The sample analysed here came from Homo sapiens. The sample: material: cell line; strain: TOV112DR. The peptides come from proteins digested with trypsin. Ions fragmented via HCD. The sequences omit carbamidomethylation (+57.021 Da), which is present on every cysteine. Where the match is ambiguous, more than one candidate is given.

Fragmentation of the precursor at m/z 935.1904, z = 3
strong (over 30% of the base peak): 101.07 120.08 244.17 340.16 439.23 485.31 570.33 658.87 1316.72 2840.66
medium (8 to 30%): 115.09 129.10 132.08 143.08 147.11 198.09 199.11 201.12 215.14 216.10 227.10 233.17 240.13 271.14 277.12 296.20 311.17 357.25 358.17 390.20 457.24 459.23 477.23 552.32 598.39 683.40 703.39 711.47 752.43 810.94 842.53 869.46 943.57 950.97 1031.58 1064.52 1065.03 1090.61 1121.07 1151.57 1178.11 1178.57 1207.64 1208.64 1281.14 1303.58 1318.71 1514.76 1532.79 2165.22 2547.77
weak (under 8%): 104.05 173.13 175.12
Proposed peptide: AAQSVLISLFELNTPEFTMLLGALPK, probability 90%
Mods: none | Chemical formula: C130H211N29O37S | Monoisotopic mass: 2802.5241 Da | Mass error: +9.0 ppm | Intensity explained: 69% | Cleavages seen: 15 of 25 | Source protein: CLIP-associating protein 2 (CLASP2, O75122) | Residues: 840-865 | Observed mass: 2802.549 Da | Residues whose order the peaks leave open: S8-T14, P15-F17, G22-A23
Peak identities: 101.07 imm(Q); 104.05 imm(M); 115.09 a2; 120.08 imm(F); 129.10 y1-H2O; 143.08 b2; 147.11 y1; 173.13 internal IS-CO; 198.09 internal QS-H2O; 199.11 internal TP; 201.12 internal IS; 216.10 internal QS; 227.10 internal PE; 244.17 y2; 271.14 b3; 277.12 internal FE; 340.16 b4-H2O; 357.25 y3; 358.17 b4; 390.20 internal LFE; 439.23 b5-H2O; 457.24 b5; 477.23 internal SLFE; 485.31 y5; 552.32 b6-H2O; 570.33 b6; 598.39 y6; 658.87 y12^2; 683.40 b7; 711.47 y7; 752.43 b8-H2O; 842.53 y8; 943.57 y9; 1316.72 y12